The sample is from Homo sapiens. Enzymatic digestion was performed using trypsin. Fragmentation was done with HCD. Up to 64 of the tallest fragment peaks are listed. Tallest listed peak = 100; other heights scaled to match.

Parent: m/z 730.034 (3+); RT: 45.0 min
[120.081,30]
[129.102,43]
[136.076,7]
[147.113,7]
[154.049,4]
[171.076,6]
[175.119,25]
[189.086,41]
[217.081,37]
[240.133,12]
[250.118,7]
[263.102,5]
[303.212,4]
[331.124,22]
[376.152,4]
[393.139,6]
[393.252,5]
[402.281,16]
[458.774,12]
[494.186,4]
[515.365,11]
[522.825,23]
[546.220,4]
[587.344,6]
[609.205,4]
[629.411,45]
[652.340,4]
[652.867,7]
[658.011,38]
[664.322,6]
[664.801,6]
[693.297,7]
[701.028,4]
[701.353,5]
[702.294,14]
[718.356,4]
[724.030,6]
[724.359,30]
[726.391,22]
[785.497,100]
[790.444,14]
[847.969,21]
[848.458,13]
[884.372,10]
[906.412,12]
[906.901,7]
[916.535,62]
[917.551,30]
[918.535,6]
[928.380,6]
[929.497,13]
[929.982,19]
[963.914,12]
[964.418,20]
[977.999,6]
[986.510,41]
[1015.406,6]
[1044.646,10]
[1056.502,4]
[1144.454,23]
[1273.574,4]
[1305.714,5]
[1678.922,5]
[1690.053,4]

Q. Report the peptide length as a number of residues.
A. Residues: 18.

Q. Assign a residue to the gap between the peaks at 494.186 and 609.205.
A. A residue mass of 115.027, that of aspartate (D), matches the observed gap of 115.019.

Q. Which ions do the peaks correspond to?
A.
175.119	y(1) +R
303.212	y(2) +K
402.281	y(3) +V
515.365	y(4) +I
629.411	y(5) +N
785.497	y(7) +GV
393.252	y(7)++
916.535	y(8) +M
458.774	y(8)++
1044.646	y(9) +K
522.825	y(9)++
587.344	y(10)++ +E
652.867	y(11)++ +M
726.391	y(12)++ +F
790.444	y(13)++ +K
847.969	y(14)++ +D
929.497	y(15)++ +Y
986.510	y(16)++ +N
658.011	y(16)+++
217.081	b(2) +SE
331.124	b(3) +N
494.186	b(4) +Y
609.205	b(5) +D
884.372	b(7) +KF
1015.406	b(8) +M
1144.454	b(9) +E
702.294	b(11)++ +KM
977.999	y(16)-NH3++
693.297	b(11)-H2O++
189.086	a(2)
724.030	parent-H2O+++
724.359	parent-NH3+++
393.139	NYD internal
120.081	imm F
136.076	imm Y

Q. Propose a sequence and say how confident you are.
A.
* SENYDKFMEKMGVNIVKR	0.99